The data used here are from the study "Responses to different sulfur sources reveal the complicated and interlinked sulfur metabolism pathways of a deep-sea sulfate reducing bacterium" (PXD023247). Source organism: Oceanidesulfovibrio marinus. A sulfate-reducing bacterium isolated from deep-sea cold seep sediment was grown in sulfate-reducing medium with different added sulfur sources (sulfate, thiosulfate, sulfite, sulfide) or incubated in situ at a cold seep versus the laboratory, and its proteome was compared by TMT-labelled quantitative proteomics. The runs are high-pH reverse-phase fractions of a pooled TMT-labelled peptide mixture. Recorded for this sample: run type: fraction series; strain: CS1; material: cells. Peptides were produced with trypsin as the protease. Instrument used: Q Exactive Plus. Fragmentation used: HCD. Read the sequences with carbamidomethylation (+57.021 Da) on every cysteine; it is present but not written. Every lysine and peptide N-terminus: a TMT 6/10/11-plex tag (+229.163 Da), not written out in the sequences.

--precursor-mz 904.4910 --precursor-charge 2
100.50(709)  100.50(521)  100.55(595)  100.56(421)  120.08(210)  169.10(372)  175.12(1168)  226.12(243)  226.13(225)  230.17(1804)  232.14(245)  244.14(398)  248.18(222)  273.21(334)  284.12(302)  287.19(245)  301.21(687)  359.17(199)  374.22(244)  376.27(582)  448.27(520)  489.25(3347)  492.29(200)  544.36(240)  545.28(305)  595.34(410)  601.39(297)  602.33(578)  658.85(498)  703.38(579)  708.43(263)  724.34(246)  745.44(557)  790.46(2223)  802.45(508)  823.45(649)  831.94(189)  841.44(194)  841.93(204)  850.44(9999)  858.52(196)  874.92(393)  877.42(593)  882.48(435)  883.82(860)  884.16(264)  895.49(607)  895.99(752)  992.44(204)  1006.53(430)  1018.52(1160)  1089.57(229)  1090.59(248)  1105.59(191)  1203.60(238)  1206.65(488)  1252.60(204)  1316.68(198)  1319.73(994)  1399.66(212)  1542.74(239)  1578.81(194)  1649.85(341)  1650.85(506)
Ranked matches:
1) GSDITVTDANLFLGR (almost certain)
PTMs: only the fixed ones; Molecular formula: C76[13C]4H131N20[15N]O26; Matched intensity: 39%; Backbone bonds with an ion: 11 of 14; Neutral mass: 1806.967 Da; Residues whose order the peaks leave open: T7-D8, A9-N10, F12-L13
Identified fragments:
b3 489.25
y7 790.46
whole tag 230.17
y1 175.12
b8 1018.52
y12 1319.73
p-H2O++ 13C 895.99
p-H2O++ 895.49
b5 703.38
b4 602.33
b6 802.45
y11 1206.65
y9 1006.53
y2 232.14
b1 287.19
b2 374.22
b10 1203.60
imm F 120.08
y4 492.29
b11 1316.68
y10 1105.59